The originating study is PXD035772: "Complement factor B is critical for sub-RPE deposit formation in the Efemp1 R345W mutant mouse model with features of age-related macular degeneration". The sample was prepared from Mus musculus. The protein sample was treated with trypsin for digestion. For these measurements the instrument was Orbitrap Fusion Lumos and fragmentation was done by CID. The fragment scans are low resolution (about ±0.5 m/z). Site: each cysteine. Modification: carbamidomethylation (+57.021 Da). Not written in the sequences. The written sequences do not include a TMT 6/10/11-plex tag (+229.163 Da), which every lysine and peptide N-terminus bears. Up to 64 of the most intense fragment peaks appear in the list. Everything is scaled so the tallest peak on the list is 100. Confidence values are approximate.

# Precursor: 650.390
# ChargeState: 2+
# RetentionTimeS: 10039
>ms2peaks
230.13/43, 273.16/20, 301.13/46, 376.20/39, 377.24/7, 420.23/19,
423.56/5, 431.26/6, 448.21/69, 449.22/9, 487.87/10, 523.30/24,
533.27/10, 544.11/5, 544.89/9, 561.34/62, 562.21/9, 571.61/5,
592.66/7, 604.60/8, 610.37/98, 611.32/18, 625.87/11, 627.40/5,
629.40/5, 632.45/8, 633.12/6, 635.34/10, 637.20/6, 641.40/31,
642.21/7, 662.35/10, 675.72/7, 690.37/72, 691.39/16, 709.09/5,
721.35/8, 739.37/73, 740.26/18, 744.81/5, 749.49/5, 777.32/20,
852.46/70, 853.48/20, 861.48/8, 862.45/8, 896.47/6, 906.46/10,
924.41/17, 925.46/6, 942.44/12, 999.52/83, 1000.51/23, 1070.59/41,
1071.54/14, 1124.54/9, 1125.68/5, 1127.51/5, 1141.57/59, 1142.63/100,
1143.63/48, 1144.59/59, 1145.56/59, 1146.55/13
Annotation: y1 +K at 376.20, y2 +F at 523.30, y3 +S at 610.37, y4 +E at 739.37, y5 +L at 852.46, y6 +F at 999.52, b1 +A at 301.13, b2 +F at 448.21, b3 +L at 561.34, b4 +E at 690.37, b5 +S at 777.32, b6 +F at 924.41, y4-H2O at 721.35, b6-H2O at 906.46, a1 at 273.16, a2 at 420.23, a3 at 533.27, a4 at 662.35, a5 at 749.49, a6 at 896.47, parent-H2O²⁺ at 641.40, y1 iso1 at 377.24, b2 iso1 at 449.22, b3 iso1 at 562.21, y3 iso1 at 611.32, b4 iso1 at 691.39, y4 iso1 at 740.26, y5 iso1 at 853.48, b6 iso1 at 925.46, y6 iso1 at 1000.51
First choice: AFLESFK [very high]
Modifications: only the fixed ones | Elemental formula: C57[13C]8H100N10[15N]2O15 | Protein: Peripherin-2 (Prph2, P15499) | Species: Mus musculus | Measured neutral mass: 1298.765 Da | Residues the ladder does not order: none